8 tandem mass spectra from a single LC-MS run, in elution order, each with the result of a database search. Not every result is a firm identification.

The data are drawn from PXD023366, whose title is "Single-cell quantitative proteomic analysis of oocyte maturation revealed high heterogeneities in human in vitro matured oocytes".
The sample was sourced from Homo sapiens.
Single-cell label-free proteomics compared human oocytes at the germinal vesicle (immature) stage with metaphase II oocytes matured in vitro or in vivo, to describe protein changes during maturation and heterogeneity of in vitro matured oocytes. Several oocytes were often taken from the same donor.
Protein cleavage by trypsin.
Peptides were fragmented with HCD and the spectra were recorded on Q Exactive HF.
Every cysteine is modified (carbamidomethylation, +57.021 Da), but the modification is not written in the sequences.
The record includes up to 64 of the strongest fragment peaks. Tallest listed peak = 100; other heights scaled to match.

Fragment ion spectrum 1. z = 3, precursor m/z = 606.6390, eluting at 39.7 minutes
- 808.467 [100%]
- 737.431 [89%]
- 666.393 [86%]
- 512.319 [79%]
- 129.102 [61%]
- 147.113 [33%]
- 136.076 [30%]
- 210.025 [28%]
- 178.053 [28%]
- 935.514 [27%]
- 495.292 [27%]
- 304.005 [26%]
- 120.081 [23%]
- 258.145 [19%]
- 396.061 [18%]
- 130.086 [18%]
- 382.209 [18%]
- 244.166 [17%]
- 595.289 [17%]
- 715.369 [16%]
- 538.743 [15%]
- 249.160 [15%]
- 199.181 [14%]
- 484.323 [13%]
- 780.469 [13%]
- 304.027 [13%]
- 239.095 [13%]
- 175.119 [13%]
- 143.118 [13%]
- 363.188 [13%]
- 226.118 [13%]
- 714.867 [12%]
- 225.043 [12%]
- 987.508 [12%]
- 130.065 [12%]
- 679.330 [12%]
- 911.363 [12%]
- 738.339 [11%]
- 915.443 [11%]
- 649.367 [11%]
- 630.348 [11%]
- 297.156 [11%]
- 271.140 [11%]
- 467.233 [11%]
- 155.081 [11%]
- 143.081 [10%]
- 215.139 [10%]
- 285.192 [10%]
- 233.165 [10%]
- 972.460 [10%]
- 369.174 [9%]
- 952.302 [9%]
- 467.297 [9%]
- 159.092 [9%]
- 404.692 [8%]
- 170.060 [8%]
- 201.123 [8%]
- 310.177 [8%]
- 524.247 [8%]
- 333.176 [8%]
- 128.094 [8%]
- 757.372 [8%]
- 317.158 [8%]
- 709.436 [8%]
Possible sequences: no reliable match

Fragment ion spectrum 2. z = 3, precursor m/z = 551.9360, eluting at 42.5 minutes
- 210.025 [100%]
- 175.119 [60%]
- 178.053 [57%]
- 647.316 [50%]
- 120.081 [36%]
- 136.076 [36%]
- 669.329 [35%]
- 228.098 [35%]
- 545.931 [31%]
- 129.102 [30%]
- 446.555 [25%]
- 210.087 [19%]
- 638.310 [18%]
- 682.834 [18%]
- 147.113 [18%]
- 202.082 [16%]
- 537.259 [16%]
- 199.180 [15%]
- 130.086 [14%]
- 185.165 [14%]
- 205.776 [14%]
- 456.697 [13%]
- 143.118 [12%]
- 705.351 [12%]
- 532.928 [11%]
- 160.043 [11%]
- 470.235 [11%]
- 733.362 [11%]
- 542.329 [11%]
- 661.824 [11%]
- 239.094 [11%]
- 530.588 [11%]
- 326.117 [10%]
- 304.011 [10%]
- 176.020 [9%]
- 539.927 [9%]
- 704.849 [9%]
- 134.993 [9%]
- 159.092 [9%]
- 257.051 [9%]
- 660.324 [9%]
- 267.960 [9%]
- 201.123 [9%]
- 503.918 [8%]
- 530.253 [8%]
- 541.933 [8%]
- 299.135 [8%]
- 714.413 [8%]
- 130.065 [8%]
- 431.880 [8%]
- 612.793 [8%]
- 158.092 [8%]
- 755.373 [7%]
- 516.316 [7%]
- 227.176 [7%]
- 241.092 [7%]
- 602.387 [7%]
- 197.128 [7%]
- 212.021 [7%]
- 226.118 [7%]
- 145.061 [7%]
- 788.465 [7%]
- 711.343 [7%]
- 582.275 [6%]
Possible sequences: no reliable match

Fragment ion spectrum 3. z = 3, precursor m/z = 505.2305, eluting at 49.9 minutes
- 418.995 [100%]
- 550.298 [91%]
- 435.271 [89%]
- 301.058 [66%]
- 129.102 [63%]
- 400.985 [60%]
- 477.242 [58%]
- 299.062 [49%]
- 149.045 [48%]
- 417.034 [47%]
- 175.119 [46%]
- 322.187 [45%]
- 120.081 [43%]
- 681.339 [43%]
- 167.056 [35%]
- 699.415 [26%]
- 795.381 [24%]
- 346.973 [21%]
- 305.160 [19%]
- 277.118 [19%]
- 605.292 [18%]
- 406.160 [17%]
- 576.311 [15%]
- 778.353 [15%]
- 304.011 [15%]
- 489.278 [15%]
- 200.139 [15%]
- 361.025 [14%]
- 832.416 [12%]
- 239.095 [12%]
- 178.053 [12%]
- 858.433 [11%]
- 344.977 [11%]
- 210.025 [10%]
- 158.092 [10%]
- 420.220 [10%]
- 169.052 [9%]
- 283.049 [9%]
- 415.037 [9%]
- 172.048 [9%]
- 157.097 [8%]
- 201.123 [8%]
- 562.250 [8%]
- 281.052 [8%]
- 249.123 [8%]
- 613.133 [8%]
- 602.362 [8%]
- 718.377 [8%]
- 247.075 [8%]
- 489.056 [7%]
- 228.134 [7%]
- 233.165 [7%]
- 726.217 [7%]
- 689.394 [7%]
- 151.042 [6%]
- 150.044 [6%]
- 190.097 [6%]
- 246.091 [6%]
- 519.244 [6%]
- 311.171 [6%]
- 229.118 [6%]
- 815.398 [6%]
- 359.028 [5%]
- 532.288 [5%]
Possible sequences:
  SDIDEIVLVGGSTR + an iron(III) ion in place of three protons (+52.911 Da) (site open) (prob. 40%)
Peaks accounted for:
- 175.119: y1
- 420.220: y4
- 477.242: y5
- 576.311: y6
- 689.394: y7
- 613.133: b5
- 726.217: b6
- 158.092: y1-17

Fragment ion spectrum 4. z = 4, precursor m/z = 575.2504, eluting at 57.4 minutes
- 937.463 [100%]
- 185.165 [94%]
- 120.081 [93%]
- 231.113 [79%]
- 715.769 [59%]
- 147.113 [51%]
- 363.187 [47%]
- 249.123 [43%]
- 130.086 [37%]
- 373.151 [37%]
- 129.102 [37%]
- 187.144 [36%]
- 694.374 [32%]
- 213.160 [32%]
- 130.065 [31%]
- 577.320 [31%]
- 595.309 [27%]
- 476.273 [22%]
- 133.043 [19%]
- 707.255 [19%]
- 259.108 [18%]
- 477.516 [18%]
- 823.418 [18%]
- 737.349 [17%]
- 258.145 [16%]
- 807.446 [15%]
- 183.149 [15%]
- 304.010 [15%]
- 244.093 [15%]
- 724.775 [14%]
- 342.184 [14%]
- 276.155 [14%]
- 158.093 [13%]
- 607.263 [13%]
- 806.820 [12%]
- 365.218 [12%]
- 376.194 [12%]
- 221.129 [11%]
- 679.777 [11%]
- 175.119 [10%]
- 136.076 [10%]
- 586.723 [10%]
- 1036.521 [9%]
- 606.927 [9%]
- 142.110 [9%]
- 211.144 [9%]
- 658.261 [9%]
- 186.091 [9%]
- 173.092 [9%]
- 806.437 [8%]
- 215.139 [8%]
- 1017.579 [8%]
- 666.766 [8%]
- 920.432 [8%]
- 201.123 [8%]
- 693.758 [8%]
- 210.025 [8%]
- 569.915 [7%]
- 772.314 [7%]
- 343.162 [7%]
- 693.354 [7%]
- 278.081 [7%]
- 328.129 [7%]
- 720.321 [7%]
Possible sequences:
  EFNAETFTFHADICTLSEK and a calcium ion in place of two protons (+37.947 Da), position not fixed by the fragments (prob. 90%)
Peaks accounted for:
- 147.113: y1
- 276.155: y2
- 363.187: y3
- 476.273: y4
- 577.320: y5
- 737.349: y6
- 569.915: y14^3
- 724.775: b12^2
- 129.102: y1-18
- 130.086: y1-17
- 258.145: y2-18
- 173.092: y3-18^2
- 720.321: y6-17
- 259.108: b2-18
- 373.151: b3-18
- 715.769: b12-18^2
- 772.314: b13-18^2
- 249.123: a2
- 120.081: imm(F)
- 133.043: imm(C(cam))

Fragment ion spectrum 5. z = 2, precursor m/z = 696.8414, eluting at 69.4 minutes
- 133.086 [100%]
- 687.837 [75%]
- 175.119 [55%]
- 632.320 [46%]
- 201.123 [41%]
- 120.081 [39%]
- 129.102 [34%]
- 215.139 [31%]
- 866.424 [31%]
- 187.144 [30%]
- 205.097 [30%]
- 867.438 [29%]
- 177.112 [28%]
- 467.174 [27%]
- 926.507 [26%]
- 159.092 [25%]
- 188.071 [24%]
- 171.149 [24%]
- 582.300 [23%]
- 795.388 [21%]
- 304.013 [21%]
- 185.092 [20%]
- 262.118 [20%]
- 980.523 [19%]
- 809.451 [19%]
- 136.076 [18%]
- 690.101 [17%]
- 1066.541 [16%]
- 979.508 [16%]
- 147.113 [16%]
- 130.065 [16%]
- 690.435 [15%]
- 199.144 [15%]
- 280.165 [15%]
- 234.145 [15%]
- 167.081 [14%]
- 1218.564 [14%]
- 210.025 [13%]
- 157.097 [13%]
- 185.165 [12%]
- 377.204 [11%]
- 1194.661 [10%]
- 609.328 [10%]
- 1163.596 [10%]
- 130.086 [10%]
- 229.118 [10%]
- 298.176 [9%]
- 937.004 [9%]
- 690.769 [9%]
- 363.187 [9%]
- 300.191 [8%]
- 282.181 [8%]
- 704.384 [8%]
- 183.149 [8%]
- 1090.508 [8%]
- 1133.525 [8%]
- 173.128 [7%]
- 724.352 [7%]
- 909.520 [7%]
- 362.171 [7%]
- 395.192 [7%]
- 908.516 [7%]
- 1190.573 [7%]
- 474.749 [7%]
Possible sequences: no peptide assigned

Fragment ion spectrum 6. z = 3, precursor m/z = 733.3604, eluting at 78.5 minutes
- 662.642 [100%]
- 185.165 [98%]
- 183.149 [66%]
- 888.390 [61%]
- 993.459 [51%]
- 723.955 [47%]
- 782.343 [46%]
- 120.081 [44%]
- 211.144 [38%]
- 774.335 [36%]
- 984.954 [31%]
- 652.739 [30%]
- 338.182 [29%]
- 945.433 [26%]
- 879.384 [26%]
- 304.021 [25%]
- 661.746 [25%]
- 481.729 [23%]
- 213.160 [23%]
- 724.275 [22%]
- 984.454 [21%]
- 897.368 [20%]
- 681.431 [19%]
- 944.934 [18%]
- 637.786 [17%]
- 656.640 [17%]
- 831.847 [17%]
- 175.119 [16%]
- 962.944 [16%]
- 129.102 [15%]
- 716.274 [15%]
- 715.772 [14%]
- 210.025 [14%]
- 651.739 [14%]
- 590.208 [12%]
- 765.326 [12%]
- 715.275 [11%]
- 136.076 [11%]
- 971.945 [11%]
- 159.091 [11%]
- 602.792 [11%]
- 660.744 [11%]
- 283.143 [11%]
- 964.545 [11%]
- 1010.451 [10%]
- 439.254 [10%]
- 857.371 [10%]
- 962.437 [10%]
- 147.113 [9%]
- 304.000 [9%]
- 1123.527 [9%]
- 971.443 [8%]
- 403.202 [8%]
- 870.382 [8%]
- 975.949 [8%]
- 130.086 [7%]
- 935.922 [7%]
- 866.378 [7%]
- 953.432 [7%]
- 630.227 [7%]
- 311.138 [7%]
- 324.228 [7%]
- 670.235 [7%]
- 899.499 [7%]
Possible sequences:
  LVPLLDTGDIIIDGGNSEYR with a calcium ion in place of two protons (+37.947 Da) (unlocalised) (prob. 90%)
Peaks accounted for:
- 175.119: y1
- 338.182: y2
- 782.343: y7
- 897.368: y8
- 1010.451: y9
- 1123.527: y10
- 774.335: y14^2
- 831.847: y15^2
- 888.390: y16^2
- 944.934: y17^2
- 993.459: y18^2
- 662.642: y18^3
- 213.160: b2
- 879.384: y16-18^2
- 935.922: y17-18^2
- 984.454: y18-18^2
- 984.954: y18-17^2
- 185.165: a2
- 183.149: int. PL-28
- 211.144: int. PL
- 324.228: int. PLL
- 439.254: int. PLLD
- 136.076: imm(Y)
- 945.433: y17^2 M+1

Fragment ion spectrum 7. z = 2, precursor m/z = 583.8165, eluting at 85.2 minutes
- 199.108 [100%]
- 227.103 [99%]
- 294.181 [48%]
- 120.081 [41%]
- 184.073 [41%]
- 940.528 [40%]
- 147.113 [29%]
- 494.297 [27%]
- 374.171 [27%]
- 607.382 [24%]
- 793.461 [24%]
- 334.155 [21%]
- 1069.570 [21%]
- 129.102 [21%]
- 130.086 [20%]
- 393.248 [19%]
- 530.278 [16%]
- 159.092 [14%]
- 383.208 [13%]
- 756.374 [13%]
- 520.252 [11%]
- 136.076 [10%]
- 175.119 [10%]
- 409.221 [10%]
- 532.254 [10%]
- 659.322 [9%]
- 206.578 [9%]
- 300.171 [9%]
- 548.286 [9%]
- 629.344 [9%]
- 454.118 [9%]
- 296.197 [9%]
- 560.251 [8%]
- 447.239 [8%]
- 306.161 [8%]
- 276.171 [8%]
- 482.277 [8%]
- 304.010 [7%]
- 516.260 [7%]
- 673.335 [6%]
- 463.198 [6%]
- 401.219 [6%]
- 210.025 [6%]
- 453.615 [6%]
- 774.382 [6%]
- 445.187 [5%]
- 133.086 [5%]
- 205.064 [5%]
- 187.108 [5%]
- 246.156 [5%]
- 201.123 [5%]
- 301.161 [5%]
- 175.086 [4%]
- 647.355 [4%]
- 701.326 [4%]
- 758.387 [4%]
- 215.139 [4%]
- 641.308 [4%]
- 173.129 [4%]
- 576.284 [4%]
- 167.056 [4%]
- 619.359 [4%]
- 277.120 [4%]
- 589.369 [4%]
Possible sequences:
  PEFWLTVFK (prob. 99%)
Calculated monoisotopic mass: 1165.6172 Da | Intensity explained: 76% | Bond coverage: 8 of 8 | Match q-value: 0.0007
Peaks accounted for:
- 147.113: y1
- 294.181: y2
- 393.248: y3
- 494.297: y4
- 607.382: y5
- 793.461: y6
- 940.528: y7
- 1069.570: y8
- 227.103: b2
- 374.171: b3
- 560.251: b4
- 673.335: b5
- 774.382: b6
- 129.102: y1-18
- 130.086: y1-17
- 276.171: y2-18
- 589.369: y5-18
- 756.374: b6-18
- 199.108: a2
- 532.254: a4
- 173.129: int. TV-28
- 201.123: int. TV
- 215.139: int. LT
- 277.120: int. EF
- 300.171: int. WL
- 306.161: int. FW-28
- 334.155: int. FW
- 383.208: int. WLT-18
- 401.219: int. WLT
- 445.187: int. EFW-18
- 447.239: int. FWL
- 463.198: int. EFW
- 548.286: int. FWLT
- 576.284: int. EFWL
- 120.081: imm(F)
- 159.092: imm(W)

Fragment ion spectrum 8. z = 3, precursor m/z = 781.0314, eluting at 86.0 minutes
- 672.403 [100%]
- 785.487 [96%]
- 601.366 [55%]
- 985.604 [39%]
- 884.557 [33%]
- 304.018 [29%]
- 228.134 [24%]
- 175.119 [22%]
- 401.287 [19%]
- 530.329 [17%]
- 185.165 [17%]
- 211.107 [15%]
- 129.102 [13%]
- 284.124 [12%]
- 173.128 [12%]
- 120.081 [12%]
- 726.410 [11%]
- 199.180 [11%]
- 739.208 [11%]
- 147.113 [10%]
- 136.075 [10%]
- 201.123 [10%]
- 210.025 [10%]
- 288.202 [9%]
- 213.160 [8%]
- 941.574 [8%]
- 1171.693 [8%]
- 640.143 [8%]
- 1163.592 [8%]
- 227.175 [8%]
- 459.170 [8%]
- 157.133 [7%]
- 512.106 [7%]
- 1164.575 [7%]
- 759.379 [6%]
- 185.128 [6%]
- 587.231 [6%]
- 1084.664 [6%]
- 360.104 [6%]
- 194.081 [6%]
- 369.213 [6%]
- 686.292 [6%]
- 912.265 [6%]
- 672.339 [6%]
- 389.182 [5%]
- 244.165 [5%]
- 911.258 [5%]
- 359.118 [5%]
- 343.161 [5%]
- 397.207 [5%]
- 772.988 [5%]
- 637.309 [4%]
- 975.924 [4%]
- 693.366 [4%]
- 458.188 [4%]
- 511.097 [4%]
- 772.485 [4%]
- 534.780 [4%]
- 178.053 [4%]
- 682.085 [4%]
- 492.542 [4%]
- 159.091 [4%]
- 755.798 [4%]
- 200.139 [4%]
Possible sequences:
  VQDDEVGDGTTSVTVLAAELLR, carrying an iron(III) ion in place of three protons (+52.911 Da) at an undetermined site (prob. 90%)
Peaks accounted for:
- 175.119: y1
- 288.202: y2
- 401.287: y3
- 530.329: y4
- 601.366: y5
- 672.403: y6
- 785.487: y7
- 884.557: y8
- 985.604: y9
- 1084.664: y10
- 1171.693: y11
- 228.134: b2
- 343.161: b3
- 458.188: b4
- 640.143: b5
- 739.208: b6
- 911.258: b8
- 211.107: b2-17
- 200.139: a2
- 157.133: int. LA-28
- 173.128: int. VT-28
- 185.128: int. LA
- 185.165: int. VL-28
- 199.180: int. LL-28
- 201.123: int. VT
- 213.160: int. VL
- 227.175: int. LL
- 359.118: int. QDD
- 912.265: b8 M+1